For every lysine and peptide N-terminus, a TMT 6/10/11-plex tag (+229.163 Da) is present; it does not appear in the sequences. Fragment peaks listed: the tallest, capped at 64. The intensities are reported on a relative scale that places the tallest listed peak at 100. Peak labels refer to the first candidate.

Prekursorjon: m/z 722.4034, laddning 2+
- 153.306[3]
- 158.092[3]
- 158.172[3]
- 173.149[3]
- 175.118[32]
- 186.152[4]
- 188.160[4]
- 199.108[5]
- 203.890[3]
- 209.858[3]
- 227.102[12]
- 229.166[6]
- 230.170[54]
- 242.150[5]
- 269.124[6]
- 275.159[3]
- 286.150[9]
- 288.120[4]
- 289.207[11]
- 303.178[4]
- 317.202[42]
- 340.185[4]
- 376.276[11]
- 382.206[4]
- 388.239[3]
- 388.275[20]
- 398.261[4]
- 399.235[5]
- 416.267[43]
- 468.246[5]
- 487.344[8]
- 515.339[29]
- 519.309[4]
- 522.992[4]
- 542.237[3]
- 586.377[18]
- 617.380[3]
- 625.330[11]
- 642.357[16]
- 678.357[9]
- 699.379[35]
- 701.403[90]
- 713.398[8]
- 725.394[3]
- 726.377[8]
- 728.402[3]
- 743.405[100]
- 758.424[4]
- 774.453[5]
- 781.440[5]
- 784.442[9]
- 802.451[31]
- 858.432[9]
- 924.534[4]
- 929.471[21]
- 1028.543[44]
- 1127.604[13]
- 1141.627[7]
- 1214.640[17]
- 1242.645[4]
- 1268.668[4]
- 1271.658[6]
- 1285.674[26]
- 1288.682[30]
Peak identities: 175.118 -> y1+ +R, 303.178 -> y2+ +Q, 642.357 -> y5+ +PEL, 743.405 -> y6+ +T, 858.432 -> y7+ +D, 929.471 -> y8+ +A, 1127.604 -> y10+ +VV, 317.202 -> b1+ +S, 416.267 -> b2+ +V, 515.339 -> b3+ +V, 586.377 -> b4+ +A, 701.403 -> b5+ +D, 802.451 -> b6+ +T, 1028.543 -> b8+ +PE, 1141.627 -> b9+ +L, 158.092 -> y1-NH3+, 286.150 -> y2-NH3+, 399.235 -> y3-NH3+, 625.330 -> y5-NH3+, 725.394 -> y6-H2O+, 726.377 -> y6-NH3+, 398.261 -> b2-H2O+, 784.442 -> b6-H2O+, 289.207 -> a1+, 388.275 -> a2+, 487.344 -> a3+, 774.453 -> a6+, 713.398 -> p-H2O++, 199.108 -> internal-TP, 227.102 -> internal-PE, 242.150 -> internal-LQ, 288.120 -> internal-ADT, 340.185 -> internal-PEL, 468.246 -> internal-PELQ, 230.170 -> whole tag
Possible identities:
- SVVADTPELQR | 99%
Formula: C59[13C]4H107N16[15N]O21 | Theoretical neutral mass: 1442.7932 Da | Precursor error: -0.7 ppm | Matched intensity: 76% | Cleavages seen: 9 of 10 | From protein: LIM and SH3 domain protein 1 (LASP1, A0A8I3RXT2) | Location: 155-165 | Species: Canis lupus

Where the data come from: The sample was obtained from Canis lupus familiaris. Proteins were cut into peptides with trypsin. Data were collected on Orbitrap Fusion Lumos.